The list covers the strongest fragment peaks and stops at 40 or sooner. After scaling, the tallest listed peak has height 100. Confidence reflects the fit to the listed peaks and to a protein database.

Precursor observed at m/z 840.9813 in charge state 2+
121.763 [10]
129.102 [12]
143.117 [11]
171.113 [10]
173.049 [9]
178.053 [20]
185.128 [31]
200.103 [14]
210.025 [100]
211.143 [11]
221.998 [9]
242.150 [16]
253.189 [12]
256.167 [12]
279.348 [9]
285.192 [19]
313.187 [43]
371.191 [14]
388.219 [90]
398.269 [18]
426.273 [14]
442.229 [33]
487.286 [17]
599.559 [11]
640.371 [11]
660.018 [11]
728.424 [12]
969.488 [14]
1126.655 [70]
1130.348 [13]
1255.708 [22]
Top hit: IAAGLEPSTLAGIVPSGK (confidence 0.90)
PTMs: none
Calculated monoisotopic mass: 1679.9458 Da
Mass error: +1.3 ppm
Share of listed intensity explained: 60%
Bond coverage: 8 of 17
Protein: Dihydrolipoamide acetyltransferaselike protein (LtaPh_2105601, A0A640KEZ3)
Position in protein: 285-302
Neutral mass: 1679.948 Da
Order not shown by the fragments: I1-A2, P7-L10, A11-I13, P15-K18
Annotated peaks:
121.763 [10] [?]
129.102 [12] [y1-H2O]
143.117 [11] [internal GL-CO]
171.113 [10] [internal GL]
173.049 [9] [?]
178.053 [20] [?]
185.128 [31] [b2]
200.103 [14] [internal AAG]
210.025 [100] [?]
211.143 [11] [?]
221.998 [9] [?]
242.150 [16] [internal AGL]
253.189 [12] [?]
256.167 [12] [b3]
279.348 [9] [?]
285.192 [19] [a4]
313.187 [43] [b4]
371.191 [14] [y4-NH3]
388.219 [90] [y4]
398.269 [18] [?]
426.273 [14] [b5]
442.229 [33] [?]
487.286 [17] [y5]
599.559 [11] [?]
640.371 [11] [y7-NH3]
660.018 [11] [?]
728.424 [12] [y8]
969.488 [14] [?]
1126.655 [70] [y12]
1130.348 [13] [?]
1255.708 [22] [y13]

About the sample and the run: Species in the dataset: Leishmania tarentolae and Trypanosoma cruzi cruzi. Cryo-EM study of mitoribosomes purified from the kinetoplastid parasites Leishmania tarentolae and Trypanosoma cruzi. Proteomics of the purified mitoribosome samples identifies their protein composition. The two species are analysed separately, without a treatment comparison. Enzyme used for proteolysis: trypsin. Note that the instrument was Q Exactive.